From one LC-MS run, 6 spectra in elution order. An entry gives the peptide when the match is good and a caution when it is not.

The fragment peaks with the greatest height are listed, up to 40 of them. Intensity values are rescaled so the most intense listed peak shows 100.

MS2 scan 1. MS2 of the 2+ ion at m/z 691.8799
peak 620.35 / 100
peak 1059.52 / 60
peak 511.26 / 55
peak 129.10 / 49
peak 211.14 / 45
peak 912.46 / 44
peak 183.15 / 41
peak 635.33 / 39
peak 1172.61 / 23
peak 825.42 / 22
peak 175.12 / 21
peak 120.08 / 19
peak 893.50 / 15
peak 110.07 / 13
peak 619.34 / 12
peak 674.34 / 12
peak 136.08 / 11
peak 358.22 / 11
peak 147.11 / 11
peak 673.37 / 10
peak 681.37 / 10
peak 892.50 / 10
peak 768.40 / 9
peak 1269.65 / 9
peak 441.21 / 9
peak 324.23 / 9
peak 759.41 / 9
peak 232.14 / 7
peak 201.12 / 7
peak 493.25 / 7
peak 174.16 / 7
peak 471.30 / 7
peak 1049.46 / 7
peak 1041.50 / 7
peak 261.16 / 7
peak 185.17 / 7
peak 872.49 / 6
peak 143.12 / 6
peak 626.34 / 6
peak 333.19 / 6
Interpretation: IPIFSGSGLPH(ox)NK
Assignment confidence: tentative, 60%
Other contenders: IPIFSGSGLP(ox)HNK - speculative, 15%
Localization is not certain.
Assigned peaks, taking the likeliest candidate: 110.07: imm H, 120.08: imm F, 129.10: y1-H2O+, 147.11: y1+, 183.15: a2+, 211.14: b2+, 261.16: y2+, 324.23: b3+, 358.22: int PIF, 471.30: b4+, 493.25: y4-H2O+, 511.26: y4+, 635.33: y12++, 681.37: y6+, 759.41: b8+, 768.40: y7+, 825.42: y8+, 872.49: b9+, 912.46: y9+, 1059.52: y10+, 1172.61: y11+, 1269.65: y12+

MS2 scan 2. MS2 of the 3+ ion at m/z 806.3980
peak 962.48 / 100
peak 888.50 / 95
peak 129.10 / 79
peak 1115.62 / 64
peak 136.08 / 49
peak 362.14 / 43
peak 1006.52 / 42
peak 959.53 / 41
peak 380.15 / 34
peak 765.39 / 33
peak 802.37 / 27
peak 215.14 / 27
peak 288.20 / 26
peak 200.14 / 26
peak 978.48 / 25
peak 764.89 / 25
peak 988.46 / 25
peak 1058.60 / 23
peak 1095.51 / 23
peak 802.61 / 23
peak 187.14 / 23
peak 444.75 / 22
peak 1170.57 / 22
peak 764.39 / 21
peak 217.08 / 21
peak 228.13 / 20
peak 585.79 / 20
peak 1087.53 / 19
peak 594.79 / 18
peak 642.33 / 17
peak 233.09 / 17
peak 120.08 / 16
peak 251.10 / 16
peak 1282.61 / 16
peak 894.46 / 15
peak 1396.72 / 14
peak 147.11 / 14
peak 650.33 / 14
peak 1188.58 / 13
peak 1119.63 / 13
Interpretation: YSEIPDDISDYSIKNISELSK as its M+1 isotope
Assignment confidence: fair, 80%
Other contenders: YSEIPDDISDYSIKN(deam)ISELSK - speculative, 10%
A deamidated peptide is hard to tell from a heavier isotope of the unmodified one.
Assigned peaks, taking the likeliest candidate: 129.10: y1-H2O+, 136.08: imm Y, 147.11: y1+, 233.09: b2-H2O+, 251.10: b2+, 362.14: b3-H2O+, 380.15: b3+, 962.48: y17++, 1396.72: y12+

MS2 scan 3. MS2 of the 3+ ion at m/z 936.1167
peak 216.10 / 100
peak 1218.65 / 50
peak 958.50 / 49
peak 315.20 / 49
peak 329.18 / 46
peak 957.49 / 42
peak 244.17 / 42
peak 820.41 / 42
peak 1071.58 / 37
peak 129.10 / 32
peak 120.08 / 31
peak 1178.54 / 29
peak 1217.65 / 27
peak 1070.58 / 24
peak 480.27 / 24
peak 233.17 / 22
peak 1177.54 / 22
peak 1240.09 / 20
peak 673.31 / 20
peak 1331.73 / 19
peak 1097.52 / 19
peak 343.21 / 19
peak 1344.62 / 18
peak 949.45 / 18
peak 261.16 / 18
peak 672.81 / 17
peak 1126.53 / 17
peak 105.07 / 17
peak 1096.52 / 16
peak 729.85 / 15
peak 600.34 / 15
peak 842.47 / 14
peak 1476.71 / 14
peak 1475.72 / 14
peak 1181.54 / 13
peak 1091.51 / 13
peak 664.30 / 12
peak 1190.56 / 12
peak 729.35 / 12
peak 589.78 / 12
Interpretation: SQIVQTEFWNFDTLFEPQDHPAR as its M+1 isotope
Assignment confidence: fair, 80%
Other contenders: SQIVQTEFWN(deam)FDTLFEPQDHPAR - speculative, 10%
A deamidated peptide is hard to tell from a heavier isotope of the unmodified one.
Assigned peaks, taking the likeliest candidate: 120.08: imm F, 216.10: b2+, 329.18: b3+, 343.21: y3+, 480.27: y4+, 820.41: y7+, 949.45: y8+, 1096.52: y9+, 1097.52: y9+ M+1

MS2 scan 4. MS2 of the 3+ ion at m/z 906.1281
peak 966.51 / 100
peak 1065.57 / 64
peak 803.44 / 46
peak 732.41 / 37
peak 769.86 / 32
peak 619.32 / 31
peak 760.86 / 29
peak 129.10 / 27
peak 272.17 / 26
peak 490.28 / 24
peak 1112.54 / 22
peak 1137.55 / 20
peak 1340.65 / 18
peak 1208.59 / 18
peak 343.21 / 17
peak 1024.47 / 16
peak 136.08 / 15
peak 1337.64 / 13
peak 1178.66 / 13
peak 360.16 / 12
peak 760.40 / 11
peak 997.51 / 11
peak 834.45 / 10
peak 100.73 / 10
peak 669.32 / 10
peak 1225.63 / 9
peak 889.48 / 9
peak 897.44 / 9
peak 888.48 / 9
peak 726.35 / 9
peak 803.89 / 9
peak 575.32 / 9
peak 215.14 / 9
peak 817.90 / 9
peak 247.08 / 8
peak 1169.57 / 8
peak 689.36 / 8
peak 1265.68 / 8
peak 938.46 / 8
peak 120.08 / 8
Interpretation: SAGTTPSHVADIAENSLVYALEFAPR
Assignment confidence: firm, 99%
Assigned peaks: 120.08: imm F, 136.08: imm Y, 272.17: y2+, 343.21: y3+, 490.28: y4+, 619.32: y5+, 669.32: b14++, 726.35: b15++, 732.41: y6+, 760.86: b16-H2O++, 769.86: b16++, 803.44: y7+, 966.51: y8+, 1024.47: b11+, 1065.57: y9+, 1137.55: b12+, 1178.66: y10+, 1208.59: b13+, 1265.68: y11+, 1337.64: b14+

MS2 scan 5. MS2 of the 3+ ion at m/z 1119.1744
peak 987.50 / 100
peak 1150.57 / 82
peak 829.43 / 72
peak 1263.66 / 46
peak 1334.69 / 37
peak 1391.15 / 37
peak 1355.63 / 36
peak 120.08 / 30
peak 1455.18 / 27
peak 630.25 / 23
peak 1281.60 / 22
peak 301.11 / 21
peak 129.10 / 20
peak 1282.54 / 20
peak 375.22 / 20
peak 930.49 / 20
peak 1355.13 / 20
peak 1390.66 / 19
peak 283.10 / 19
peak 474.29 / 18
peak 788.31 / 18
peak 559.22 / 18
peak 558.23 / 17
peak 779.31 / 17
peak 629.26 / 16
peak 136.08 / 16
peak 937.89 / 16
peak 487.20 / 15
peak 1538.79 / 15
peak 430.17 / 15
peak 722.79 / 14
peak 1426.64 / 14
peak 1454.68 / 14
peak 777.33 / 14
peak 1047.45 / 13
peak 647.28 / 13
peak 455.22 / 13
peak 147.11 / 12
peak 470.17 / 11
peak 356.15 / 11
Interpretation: EGNFGAAFGNVDENMLEGFALYGTPEEVVEK with a sodium ion in place of a proton (+21.982 Da) (unlocalised)
Assignment confidence: good, 90%
Assigned peaks: 120.08: imm F, 129.10: y1-H2O+, 136.08: imm Y, 147.11: y1+, 283.10: b3-H2O+, 301.11: b3+, 356.15: int PEE, 375.22: y3+, 430.17: b4-H2O+, 455.22: int PEEV, 474.29: y4+, 487.20: b5-H2O+, 558.23: b6-H2O+, 559.22: b6-NH3+, 629.26: b7-H2O+, 630.25: b7-NH3+, 647.28: b7+, 777.33: b8-NH3+, 829.43: y7+, 930.49: y8+, 987.50: y9+, 1047.45: b11-NH3+, 1150.57: y10+, 1263.66: y11+, 1281.60: y23++, 1334.69: y12+, 1355.13: y24++, 1355.63: y24++ M+1, 1390.66: y25++, 1391.15: y25++ M+1, 1454.68: y27++, 1455.18: y27++ M+1, 1538.79: y14+

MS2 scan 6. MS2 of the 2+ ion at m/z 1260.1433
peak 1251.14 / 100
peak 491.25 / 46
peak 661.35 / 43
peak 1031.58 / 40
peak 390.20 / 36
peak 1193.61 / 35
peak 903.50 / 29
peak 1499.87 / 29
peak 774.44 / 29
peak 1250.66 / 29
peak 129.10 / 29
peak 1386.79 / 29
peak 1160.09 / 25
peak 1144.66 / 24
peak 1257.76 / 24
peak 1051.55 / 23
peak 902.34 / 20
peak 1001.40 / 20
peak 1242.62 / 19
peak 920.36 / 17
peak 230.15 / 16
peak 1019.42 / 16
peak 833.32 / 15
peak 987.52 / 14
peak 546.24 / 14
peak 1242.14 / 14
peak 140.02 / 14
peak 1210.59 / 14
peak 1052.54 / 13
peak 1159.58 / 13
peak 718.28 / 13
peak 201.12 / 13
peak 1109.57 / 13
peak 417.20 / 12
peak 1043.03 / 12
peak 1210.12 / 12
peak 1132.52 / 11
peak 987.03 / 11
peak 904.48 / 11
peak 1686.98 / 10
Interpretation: VTTDEGDDSVIELLKELGLTKEN as its M+1 isotope
Assignment confidence: firm, 99%
Assigned peaks: 201.12: b2+, 230.15: int TK, 390.20: y3+, 417.20: b4+, 491.25: y4+, 546.24: b5+, 661.35: y6+, 718.28: b7+, 774.44: y7+, 833.32: b8+, 902.34: b9-H2O+, 920.36: b9+, 987.03: y18++, 1001.40: b10-H2O+, 1019.42: b10+, 1031.58: y9+, 1043.03: y19-NH3++, 1051.55: y19++, 1132.52: b11+, 1144.66: y10+, 1159.58: y21++, 1160.09: y21++ M+1, 1193.61: b22++, 1210.12: y22++, 1251.14: parent-NH3++, 1257.76: y11+, 1386.79: y12+, 1499.87: y13+

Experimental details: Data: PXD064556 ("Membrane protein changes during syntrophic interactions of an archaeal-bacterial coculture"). The study covers Nitratidesulfovibrio vulgaris str. Hildenborough and Methanococcus maripaludis S2. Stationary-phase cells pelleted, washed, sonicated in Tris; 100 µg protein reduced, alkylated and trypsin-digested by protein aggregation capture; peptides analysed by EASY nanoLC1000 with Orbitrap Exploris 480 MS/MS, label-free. Sample details: treatment: monoculture; material: whole cells; medium: CCMA medium, anaerobic, 37 °C; time: stationary phase. The proteins underwent trypsin digestion. Instrument: Orbitrap Exploris 480; fragmentation: HCD.